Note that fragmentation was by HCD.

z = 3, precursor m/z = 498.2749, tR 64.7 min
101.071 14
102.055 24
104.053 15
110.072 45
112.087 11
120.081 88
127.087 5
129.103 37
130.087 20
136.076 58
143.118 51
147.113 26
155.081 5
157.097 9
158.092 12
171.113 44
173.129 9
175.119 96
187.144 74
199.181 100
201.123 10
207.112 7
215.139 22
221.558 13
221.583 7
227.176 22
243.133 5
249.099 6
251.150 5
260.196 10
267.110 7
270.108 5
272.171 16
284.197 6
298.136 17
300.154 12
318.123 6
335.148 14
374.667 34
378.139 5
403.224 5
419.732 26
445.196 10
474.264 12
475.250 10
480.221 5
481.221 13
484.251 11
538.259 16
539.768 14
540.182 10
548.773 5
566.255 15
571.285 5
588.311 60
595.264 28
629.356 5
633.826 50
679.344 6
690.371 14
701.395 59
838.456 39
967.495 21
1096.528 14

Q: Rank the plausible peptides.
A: LLGLEEHLNALDR - 0.99

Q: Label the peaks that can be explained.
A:
- 102.06: imm. E
- 110.07: imm. H
- 112.09: imm. R-NH3
- 143.12: int LG-CO
- 158.09: y1-NH3
- 171.11: int LG
- 175.12: y1
- 199.18: a2
- 215.14: int LE-CO
- 227.18: b2
- 243.13: int LE
- 249.10: int EH-H2O
- 251.15: int HL
- 267.11: int EH
- 284.20: b3
- 300.15: int GLE
- 419.73: y7(2+)
- 474.26: y4
- 475.25: y8-H2O(2+)
- 484.25: y8(2+)
- 539.77: y9-H2O(2+)
- 548.77: y9(2+)
- 571.29: y5-NH3
- 588.31: y5
- 633.83: y11(2+)
- 690.37: y12(2+)
- 701.40: y6
- 838.46: y7
- 967.50: y8

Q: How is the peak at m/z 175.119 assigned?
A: The ion at m/z 175.119 is y1, corresponding to the last residue (R), charge 1+.